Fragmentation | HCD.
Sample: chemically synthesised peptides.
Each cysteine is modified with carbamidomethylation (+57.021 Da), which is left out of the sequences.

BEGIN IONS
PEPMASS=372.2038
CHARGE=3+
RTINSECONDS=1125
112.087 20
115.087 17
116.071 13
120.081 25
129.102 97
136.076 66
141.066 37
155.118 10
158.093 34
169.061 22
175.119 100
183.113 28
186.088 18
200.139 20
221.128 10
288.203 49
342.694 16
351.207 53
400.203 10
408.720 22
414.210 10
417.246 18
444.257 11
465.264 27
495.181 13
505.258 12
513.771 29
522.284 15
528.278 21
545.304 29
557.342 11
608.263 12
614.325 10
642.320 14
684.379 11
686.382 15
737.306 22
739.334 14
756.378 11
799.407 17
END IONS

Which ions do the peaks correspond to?
imm(R-NH3) = 112.087, a2 = 158.093, b2-NH3 = 169.061, y1 = 175.119, b2 = 186.088, y2 = 288.203, y5-NH3 2+ = 342.694, y5 2+ = 351.207, y6-NH3 2+ = 400.203, y6 2+ = 408.720, int. RQE = 414.210, y3 = 417.246, y7 2+ = 465.264, y8-NH3 2+ = 513.771, y8 2+ = 522.284, y4-NH3 = 528.278, y4 = 545.304, y5-NH3 = 684.379, y6-NH3 = 799.407

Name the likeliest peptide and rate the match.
{"ANLDRQELR": "99%"}

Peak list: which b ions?
b2.

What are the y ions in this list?
y1, y2, y3, y4, y5, y6, y7 and y8.

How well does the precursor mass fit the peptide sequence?
The theoretical m/z is 372.2036, which gives an error of +0.4 ppm.